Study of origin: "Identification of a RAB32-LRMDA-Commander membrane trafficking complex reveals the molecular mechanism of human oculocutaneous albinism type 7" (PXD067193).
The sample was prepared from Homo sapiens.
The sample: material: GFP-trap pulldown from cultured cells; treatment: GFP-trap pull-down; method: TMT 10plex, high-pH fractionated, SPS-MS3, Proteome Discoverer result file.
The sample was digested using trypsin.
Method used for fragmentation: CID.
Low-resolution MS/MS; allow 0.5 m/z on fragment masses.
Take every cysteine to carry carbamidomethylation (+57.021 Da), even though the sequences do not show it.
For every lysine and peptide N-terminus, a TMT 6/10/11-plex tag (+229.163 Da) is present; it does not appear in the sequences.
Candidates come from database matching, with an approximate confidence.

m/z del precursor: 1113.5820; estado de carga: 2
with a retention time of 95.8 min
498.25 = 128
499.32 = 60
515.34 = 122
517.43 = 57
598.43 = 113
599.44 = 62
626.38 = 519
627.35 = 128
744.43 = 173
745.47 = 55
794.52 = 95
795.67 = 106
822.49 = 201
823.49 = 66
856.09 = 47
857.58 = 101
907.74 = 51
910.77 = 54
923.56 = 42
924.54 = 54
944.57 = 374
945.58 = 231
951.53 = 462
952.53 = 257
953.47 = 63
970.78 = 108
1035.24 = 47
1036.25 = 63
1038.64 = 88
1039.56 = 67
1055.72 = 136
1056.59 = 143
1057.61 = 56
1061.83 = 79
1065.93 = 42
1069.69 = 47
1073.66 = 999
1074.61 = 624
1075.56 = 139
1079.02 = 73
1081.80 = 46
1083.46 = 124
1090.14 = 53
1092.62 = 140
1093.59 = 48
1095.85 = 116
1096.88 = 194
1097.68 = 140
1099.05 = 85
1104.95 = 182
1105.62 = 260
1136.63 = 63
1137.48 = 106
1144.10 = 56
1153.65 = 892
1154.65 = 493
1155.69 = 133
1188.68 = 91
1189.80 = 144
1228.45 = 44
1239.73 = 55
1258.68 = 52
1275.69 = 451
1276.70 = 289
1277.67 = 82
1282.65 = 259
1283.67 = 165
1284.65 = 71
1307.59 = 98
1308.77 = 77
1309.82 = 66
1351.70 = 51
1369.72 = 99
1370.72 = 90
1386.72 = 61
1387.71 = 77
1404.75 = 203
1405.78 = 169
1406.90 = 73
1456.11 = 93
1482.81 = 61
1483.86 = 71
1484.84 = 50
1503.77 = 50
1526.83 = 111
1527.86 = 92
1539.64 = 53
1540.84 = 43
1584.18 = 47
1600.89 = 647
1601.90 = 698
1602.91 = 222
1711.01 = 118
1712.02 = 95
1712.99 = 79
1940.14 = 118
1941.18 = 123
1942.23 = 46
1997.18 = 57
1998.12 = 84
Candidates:
- GPNQPVESDESLGGLSAALR | 0.99
Modified residues: only the fixed ones; Elemental formula: C91[13C]4H157N26[15N]O34; Bond coverage: 13 of 19; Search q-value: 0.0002; Order not shown by the fragments: P2-N3, G14-L15, S16-R20
Marked peaks: b3 498.25; y5 517.43; a4 598.43; b4 626.38; b4 13C 627.35; y8 744.43; y8 13C 745.47; a6 794.52; b6 822.49; b6 13C 823.49; y9 857.58; a7 923.56; y10 944.57; y10 13C 945.58; b7 951.53; b7 13C 952.53; y19++ 970.78; b8 1038.64; b8 13C 1039.56; y11-H2O 1055.72; y11-NH3 1056.59; y11-NH3 13C 1057.61; y11 1073.66; y11 13C 1074.61; b9-NH3 1136.63; b9 1153.65; b9 13C 1154.65; y12 1188.68; y13-NH3 1258.68; y13 1275.69; y13 13C 1276.70; b10 1282.65; b10 13C 1283.67; b11-H2O 1351.70; b11 1369.72; b11 13C 1370.72; y14-H2O 1386.72; y14-NH3 1387.71; y14 1404.75; y14 13C 1405.78; b12 1482.81; b12 13C 1483.86; y15 1503.77; b13 1539.64; y16 1600.89; y16 13C 1601.90; y19 1940.14; y19 13C 1941.18